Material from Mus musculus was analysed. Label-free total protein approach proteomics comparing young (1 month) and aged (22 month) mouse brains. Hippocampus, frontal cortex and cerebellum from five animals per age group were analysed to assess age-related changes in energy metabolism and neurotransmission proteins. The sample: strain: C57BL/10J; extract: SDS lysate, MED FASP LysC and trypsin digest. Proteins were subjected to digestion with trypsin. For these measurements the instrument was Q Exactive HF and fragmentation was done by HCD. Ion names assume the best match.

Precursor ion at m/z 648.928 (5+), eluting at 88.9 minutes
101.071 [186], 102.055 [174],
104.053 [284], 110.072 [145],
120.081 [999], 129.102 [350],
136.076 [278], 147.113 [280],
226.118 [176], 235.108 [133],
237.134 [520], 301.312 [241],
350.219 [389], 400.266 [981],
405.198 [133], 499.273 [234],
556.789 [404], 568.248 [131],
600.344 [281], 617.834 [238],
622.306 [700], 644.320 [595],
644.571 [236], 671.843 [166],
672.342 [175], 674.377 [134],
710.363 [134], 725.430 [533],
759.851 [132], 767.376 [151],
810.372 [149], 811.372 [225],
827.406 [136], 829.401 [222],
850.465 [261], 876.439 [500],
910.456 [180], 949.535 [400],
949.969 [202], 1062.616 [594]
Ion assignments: 101.071 immonium Q, 104.053 immonium M, 120.081 immonium F, 129.102 y1-H2O, 147.113 y1, 226.118 b2-H2O, 400.266 y3, 499.273 y9²⁺, 556.789 y10²⁺, 617.834 b10²⁺, 622.306 y11²⁺, 671.843 y12²⁺, 672.342 y12²⁺ 13C, 674.377 b11²⁺, 710.363 b18³⁺, 725.430 y6, 876.439 b15²⁺, 949.969 b16²⁺
Best match: DKPVQIRPWNLSDSDFVMDGSQPLDPRK (prob. 0.90)
Matched intensity: 54%; Bond coverage: 10 of 27; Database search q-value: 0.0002; Measured neutral mass: 3239.604 Da; Order not fixed by the main ion series: D1-N10, S12-D15, G20-Q22, P23-D25, P26-R27
Apparently also in the isolation window: VHLVGIDIFTGK, 2+, precursor 649.88. Ions: 237.134 b2, 350.219 b3, 850.465 y8, 949.535 y9, 1062.616 y10